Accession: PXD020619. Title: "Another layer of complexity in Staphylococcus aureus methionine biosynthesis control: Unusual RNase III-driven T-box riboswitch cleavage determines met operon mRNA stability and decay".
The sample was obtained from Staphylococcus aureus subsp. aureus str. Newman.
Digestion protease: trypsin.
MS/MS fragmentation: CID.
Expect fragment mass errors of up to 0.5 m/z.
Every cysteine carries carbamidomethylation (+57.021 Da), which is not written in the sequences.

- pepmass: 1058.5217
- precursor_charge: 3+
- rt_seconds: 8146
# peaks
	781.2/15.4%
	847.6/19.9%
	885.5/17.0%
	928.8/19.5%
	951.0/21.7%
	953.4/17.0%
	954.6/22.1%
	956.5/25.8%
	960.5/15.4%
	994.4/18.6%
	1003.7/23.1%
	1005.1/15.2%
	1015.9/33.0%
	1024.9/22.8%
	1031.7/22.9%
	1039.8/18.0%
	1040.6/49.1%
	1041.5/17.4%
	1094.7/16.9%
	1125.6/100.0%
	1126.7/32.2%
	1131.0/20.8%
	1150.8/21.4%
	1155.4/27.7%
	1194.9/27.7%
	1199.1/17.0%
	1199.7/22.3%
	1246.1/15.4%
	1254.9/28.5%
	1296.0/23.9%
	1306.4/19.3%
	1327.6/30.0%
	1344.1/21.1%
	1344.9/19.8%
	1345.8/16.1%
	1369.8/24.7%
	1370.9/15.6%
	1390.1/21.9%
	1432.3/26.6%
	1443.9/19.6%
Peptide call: GITTFDLVQN[+0.9840]KLTEDQDEPDYELITFK
Probability: 50%
Lower-ranked matches: GITTFDLVQ[+0.9840]NKLTEDQDEPDYELITFK, probability 15%; GITTFDLVQNKLTEDQ[+0.9840]DEPDYELITFK, probability 15%
The site of the modification is ambiguous.
Marked peaks (top candidate): 1125.6 [y9+] | 1254.9 [y10+] | 1369.8 [y11+] | 847.6 [b8+] | 960.5 [b17++] | 1131.0 [b20++] | 1126.7 [y9+ isotope] | 1370.9 [y11+ isotope]